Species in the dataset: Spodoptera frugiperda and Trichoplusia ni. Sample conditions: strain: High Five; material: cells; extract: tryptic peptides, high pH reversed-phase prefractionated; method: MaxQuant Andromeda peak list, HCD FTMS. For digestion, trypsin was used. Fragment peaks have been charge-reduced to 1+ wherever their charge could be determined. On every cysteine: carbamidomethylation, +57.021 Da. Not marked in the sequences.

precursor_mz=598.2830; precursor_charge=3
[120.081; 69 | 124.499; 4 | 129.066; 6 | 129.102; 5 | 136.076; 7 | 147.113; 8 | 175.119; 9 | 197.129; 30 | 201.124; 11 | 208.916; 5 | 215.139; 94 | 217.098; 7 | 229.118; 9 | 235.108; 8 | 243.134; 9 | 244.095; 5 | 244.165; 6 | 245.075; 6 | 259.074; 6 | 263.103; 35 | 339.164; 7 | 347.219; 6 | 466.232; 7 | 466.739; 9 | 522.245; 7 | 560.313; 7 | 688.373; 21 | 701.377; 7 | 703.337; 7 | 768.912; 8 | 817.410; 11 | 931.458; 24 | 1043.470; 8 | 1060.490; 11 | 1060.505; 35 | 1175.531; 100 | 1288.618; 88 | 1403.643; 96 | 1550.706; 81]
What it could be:
#1 EIFDLDENEQQKER	99%
PTMs: none
Chemical formula: C75H117N21O30
Error: -0.2 ppm
Intensity explained: 84%
Bonds covered: 10 of 13
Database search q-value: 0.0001
Protein match: Endoplasmin (LOC113506484, A0A7E5WWA9)
Matched peaks: 175.119 is y1, 560.313 is y4, 688.373 is y5, 817.410 is y6, 931.458 is y7, 466.232 is y7++, 1060.505 is y8, 1175.531 is y9, 1288.618 is y10, 1403.643 is y11, 1550.706 is y12, 243.134 is b2, 1043.470 is y8-NH3, 522.245 is y8-NH3++, 215.139 is a2, 201.124 is int(DL-CO), 229.118 is int(DL), 235.108 is int(FD-CO), 244.095 is int(EN), 245.075 is int(DE), 263.103 is int(FD), 120.081 is imm. F